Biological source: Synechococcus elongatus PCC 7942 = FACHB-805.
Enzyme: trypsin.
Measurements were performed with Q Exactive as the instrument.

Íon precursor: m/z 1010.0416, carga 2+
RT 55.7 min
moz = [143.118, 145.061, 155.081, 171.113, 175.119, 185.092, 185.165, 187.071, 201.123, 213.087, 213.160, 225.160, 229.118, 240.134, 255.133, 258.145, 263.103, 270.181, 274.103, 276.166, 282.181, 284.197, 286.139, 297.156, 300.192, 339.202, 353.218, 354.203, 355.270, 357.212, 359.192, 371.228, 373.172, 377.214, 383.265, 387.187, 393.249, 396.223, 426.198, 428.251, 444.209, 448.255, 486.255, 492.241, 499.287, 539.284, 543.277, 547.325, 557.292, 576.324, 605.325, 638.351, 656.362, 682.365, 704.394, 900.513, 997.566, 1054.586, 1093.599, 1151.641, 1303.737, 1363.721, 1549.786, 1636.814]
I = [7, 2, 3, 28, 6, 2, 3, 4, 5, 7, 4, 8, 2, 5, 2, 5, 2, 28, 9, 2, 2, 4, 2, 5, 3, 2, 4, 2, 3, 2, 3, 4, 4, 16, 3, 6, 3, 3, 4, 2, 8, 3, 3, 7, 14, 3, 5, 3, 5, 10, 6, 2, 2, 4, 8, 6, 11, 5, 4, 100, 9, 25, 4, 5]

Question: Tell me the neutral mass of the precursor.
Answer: In daltons, 2018.069, from (m/z − 1.00728) × 2.

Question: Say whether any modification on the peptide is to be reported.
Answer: None.

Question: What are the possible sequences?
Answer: VAVLSGEPDPGPPVVIDTTR
Probability: 0.99

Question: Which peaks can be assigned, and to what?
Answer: {"a2": 143.118, "internal SG": 145.061, "internal PG": 155.081, "b2": 171.113, "y1": 175.119, "internal PD-CO": 185.092, "internal VL-CO": 185.165, "internal GE": 187.071, "internal LS": 201.123, "internal PD": 213.087, "internal VL": 213.160, "internal ID": 229.118, "internal LSG-H2O": 240.134, "internal LSG": 258.145, "b3": 270.181, "internal SGE": 274.103, "y2": 276.166, "internal VLS-H2O": 282.181, "internal AVL": 284.197, "internal VLS": 300.192, "a4": 355.270, "internal VLSG": 357.212, "internal AVLS": 371.228, "y3": 377.214, "b4": 383.265, "internal LSGE": 387.187, "internal PPVV": 393.249, "internal PGPPV": 448.255, "y4": 492.241, "internal PGPPVV": 547.325, "y11 2+": 576.324, "y5": 605.325, "b7-H2O": 638.351, "b7": 656.362, "y13 2+": 682.365, "y6": 704.394, "y8": 900.513, "y9": 997.566, "y10": 1054.586, "y11": 1151.641, "y13": 1363.721, "y15": 1549.786, "y16": 1636.814}